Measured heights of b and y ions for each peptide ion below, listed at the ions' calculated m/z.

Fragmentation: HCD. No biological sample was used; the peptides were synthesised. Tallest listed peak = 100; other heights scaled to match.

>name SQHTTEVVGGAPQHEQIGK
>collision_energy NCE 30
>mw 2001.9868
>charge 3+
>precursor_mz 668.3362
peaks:
147.113  11 y1
204.134  36 y2
216.098  18 b2
317.218  16 y3
342.651  5 b6²⁺
353.157  25 b3
356.193  5 y6²⁺
392.185  5 b7²⁺
441.719  5 b8²⁺
445.277  7 y4
454.204  16 b4
468.749  100 y8²⁺
498.741  5 b10²⁺
504.267  14 y9²⁺
532.778  5 y10²⁺
534.259  5 b11²⁺
561.289  30 y11²⁺
574.320  11 y5
610.823  18 y12²⁺
660.357  5 y13²⁺
684.295  25 b6
711.378  20 y6
715.345  5 b14²⁺
775.402  20 y15²⁺
779.866  5 b15²⁺
783.363  41 b7
825.926  32 y16²⁺
839.437  7 y7
843.895  11 b16²⁺
882.432  16 b8
894.455  43 y17²⁺
928.948  7 b18²⁺
936.490  84 y8
939.453  5 b9
996.474  16 b10
1064.548  9 y10
1067.512  18 b11
1121.570  36 y11
1220.638  7 y12
$$$$

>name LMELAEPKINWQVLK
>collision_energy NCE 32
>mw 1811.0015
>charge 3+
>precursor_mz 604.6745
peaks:
147.113  23 y1
244.166  2 y4²⁺
245.132  38 b2
260.197  23 y2
359.265  11 y3
374.174  29 b3
487.258  2 b4
487.324  4 y4
514.816  5 y8²⁺
563.343  92 y9²⁺
627.864  4 y10²⁺
663.382  34 y11²⁺
673.403  7 y5
719.924  40 y12²⁺
784.446  100 y13²⁺
787.446  16 y6
833.455  1 b14²⁺
849.966  43 y14²⁺
900.530  18 y7
912.486  1 b8
1028.625  4 y8
1125.678  49 y9
1254.720  6 y10
1325.758  5 y11
$$$$

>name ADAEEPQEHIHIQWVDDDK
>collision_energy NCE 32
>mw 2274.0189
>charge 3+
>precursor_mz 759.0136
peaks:
147.113  18 y1
187.071  71 b2
258.108  52 b3
262.140  60 y2
377.167  34 y3
387.151  24 b4
492.194  41 y4
516.194  9 b5
578.275  5 y9²⁺
591.262  24 y5
629.278  2 b11²⁺
634.817  4 y10²⁺
685.820  2 b12²⁺
703.347  8 y11²⁺
749.850  11 b13²⁺
767.868  8 y12²⁺
777.341  31 y6
831.897  4 y13²⁺
880.424  100 y14²⁺
905.400  19 y7
944.945  8 y15²⁺
1007.406  2 b9
1009.466  11 y16²⁺
1018.484  27 y8
1044.985  9 y17²⁺
1102.498  3 y18²⁺
1120.491  2 b10
1155.543  34 y9
1257.549  2 b11
1268.627  17 y10
1405.686  7 y11
1498.692  7 b13
1534.729  5 y12
$$$$

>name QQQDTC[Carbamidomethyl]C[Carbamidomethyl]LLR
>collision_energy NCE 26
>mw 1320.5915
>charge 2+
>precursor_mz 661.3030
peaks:
175.119  49 y1
257.124  31 b2
288.203  37 y2
385.183  6 b3
401.287  22 y3
411.702  2 y6²⁺
500.210  1 b4
533.244  22 y8²⁺
561.318  47 y4
597.274  3 y9²⁺
721.348  71 y5
761.288  3 b6
822.396  72 y6
937.423  100 y7
1065.482  88 y8
1193.540  2 y9
$$$$

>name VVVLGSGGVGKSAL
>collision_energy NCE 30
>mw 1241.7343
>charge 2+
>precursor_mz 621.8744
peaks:
132.102  7 y1
199.144  100 b2
203.139  5 y2
290.171  1 y3
298.213  78 b3
411.297  7 b4
418.266  7 y4
468.318  2 b5
473.272  6 y11²⁺
475.287  24 y5
522.806  5 y12²⁺
555.350  2 b6
574.356  4 y6
631.377  7 y7
669.393  4 b8
688.399  16 y8
768.461  3 b9
775.431  18 y9
825.483  1 b10
832.452  75 y10
945.536  39 y11
1040.610  5 b12
1044.605  26 y12
1111.647  3 b13
$$$$

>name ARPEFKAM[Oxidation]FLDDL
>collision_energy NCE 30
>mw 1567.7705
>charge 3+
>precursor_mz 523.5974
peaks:
132.102  37 y1
228.146  19 b2
247.129  20 y2
454.241  9 b4
474.242  17 b8²⁺
547.776  30 b9²⁺
601.309  12 b5
604.318  12 b10²⁺
661.832  34 b11²⁺
719.345  100 b12²⁺
729.404  7 b6
800.441  4 b7
$$$$

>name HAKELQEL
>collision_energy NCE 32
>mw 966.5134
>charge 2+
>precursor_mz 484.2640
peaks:
132.102  83 y1
209.103  100 b2
233.624  13 b4²⁺
261.145  19 y2
290.166  21 b5²⁺
337.198  23 b3
354.195  17 b6²⁺
418.717  79 b7²⁺
466.241  62 b4
579.325  53 b5
707.383  66 b6
759.425  19 y6
830.462  40 y7
836.426  36 b7
$$$$

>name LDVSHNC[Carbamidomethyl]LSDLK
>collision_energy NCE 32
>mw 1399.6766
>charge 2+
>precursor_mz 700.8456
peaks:
147.113  61 y1
229.118  40 b2
260.197  100 y2
328.187  9 b3
375.224  11 y3
413.679  3 b7²⁺
415.219  5 b4
462.256  19 y4
470.221  2 b8²⁺
493.740  35 y8²⁺
513.737  2 b9²⁺
537.256  40 y9²⁺
552.278  12 b5
571.251  5 b10²⁺
575.340  7 y5
586.790  38 y10²⁺
644.304  24 y11²⁺
666.321  13 b6
735.371  16 y6
826.351  14 b7
849.413  39 y7
939.435  9 b8
986.472  23 y8
1026.467  7 b9
1073.504  30 y9
1141.494  44 b10
1172.573  6 y10
1254.578  8 b11
1287.600  2 y11
$$$$